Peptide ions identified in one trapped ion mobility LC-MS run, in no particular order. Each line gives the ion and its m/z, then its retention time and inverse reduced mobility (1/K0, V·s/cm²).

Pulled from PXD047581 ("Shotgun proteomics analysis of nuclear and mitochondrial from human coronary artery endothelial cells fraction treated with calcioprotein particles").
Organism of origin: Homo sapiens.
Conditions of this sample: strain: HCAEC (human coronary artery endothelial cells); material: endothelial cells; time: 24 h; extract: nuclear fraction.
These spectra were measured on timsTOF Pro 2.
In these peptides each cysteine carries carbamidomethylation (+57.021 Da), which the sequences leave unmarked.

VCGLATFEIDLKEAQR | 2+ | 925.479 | 36.4 min | 1.189
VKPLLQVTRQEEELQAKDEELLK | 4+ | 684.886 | 31.8 min | 0.967
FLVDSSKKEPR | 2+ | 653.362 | 9.4 min | 0.976
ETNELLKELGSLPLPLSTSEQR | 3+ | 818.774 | 50.0 min | 0.952
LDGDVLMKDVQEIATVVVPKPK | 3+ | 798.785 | 51.3 min | 1.062
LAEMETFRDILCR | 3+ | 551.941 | 38.2 min | 0.837
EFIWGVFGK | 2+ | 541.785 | 44.5 min | 0.852
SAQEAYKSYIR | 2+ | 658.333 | 12.6 min | 0.971
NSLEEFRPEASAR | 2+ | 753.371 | 16.3 min | 1.026
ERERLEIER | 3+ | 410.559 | 8.5 min | 0.725
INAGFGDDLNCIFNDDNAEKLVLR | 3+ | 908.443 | 47.5 min | 0.994
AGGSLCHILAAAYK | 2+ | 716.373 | 26.1 min | 1.002
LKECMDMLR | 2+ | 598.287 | 16.6 min | 0.916
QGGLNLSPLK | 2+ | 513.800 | 24.4 min | 0.839
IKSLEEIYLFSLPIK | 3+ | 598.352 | 48.6 min | 0.863
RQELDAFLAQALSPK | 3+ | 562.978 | 40.9 min | 0.861
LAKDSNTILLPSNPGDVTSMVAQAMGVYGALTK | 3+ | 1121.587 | 52.8 min | 1.122
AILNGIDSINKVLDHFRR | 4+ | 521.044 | 42.6 min | 0.792
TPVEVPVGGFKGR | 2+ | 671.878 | 20.5 min | 0.977
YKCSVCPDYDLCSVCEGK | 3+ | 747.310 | 22.6 min | 0.895
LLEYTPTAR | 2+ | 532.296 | 18.4 min | 0.878
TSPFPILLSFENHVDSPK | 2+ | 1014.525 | 46.6 min | 1.234
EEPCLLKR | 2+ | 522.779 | 11.3 min | 0.849
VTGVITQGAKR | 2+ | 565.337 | 8.2 min | 0.929
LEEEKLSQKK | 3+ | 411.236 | 7.0 min | 0.736
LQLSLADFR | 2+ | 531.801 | 38.2 min | 0.865
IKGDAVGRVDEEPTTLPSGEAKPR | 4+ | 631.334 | 15.8 min | 0.931
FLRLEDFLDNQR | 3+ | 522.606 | 41.2 min | 0.795
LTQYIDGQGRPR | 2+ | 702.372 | 11.3 min | 1.031
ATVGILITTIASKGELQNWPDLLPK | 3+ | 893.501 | 51.7 min | 1.096
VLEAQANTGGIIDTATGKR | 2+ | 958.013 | 22.7 min | 1.186
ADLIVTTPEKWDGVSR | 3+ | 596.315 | 30.6 min | 0.869
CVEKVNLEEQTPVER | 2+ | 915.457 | 16.9 min | 1.111
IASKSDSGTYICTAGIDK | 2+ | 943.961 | 16.6 min | 1.132
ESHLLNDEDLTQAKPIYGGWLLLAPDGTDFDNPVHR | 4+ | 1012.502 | 48.2 min | 1.168
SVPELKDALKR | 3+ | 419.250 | 15.0 min | 0.738
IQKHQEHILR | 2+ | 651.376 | 6.7 min | 0.956
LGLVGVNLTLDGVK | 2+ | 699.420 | 44.7 min | 1.006
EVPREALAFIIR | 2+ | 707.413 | 37.7 min | 1.024
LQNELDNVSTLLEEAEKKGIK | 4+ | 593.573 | 42.7 min | 0.857
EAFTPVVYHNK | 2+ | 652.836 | 15.7 min | 0.977
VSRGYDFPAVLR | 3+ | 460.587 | 26.6 min | 0.776
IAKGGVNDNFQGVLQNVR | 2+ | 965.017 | 27.4 min | 1.152
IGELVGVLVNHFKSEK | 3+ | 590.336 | 37.9 min | 0.863
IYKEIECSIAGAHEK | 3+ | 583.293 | 15.9 min | 0.871
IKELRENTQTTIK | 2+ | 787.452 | 9.0 min | 1.064
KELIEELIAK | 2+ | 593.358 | 29.7 min | 0.915
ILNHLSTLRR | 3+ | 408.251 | 11.2 min | 0.734
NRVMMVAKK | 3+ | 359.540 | 7.1 min | 0.670
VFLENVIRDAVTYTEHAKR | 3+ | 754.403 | 42.3 min | 0.992
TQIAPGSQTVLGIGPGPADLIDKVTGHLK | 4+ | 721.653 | 46.7 min | 0.974